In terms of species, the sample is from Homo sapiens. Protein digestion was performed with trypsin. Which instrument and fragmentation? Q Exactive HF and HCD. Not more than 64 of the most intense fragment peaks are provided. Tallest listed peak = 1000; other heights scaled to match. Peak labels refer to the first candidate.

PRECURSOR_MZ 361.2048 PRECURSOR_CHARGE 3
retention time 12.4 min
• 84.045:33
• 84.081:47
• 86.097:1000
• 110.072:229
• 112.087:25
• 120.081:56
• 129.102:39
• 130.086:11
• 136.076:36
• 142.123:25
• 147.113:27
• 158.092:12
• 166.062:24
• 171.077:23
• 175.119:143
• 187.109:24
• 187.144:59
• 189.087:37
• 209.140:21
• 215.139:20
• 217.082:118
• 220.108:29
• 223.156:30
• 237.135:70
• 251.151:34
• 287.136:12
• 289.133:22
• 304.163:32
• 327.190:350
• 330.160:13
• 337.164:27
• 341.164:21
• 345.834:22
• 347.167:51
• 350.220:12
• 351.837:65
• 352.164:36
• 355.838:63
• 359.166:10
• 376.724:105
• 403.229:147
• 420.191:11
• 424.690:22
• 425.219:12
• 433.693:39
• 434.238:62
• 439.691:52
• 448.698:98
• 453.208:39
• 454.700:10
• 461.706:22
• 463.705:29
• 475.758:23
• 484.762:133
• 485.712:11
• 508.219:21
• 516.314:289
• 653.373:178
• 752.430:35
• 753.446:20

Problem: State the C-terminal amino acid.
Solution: Arginine, written R.

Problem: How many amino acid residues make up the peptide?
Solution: Number of residues: 9.

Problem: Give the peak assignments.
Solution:
y_1 +R 175.12
y_2 +E 304.16
y_3 +V 403.23
y_4 +L 516.31
y_5 +H 653.37
y_5++ 327.19
y_6++ +V 376.72
y_7++ +D 434.24
y_8++ +T 484.76
b_2 +IT 215.14
y_1-NH3 158.09
y_2-NH3 287.14
y_8-H2O++ 475.76
a_2 187.14
internal-TD-CO 189.09
internal-VH-CO 209.14
internal-TD 217.08
internal-HL-CO 223.16
internal-VH 237.14
internal-HL 251.15
internal-VHL 350.22
internal-DVH 352.16
internal-TDVH 453.21
Imm-E-H2O 84.05
Imm-L/I 86.10
Imm-H 110.07
Imm-R-NH3 112.09

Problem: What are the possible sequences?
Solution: {"ITDVHLVER": 0.99}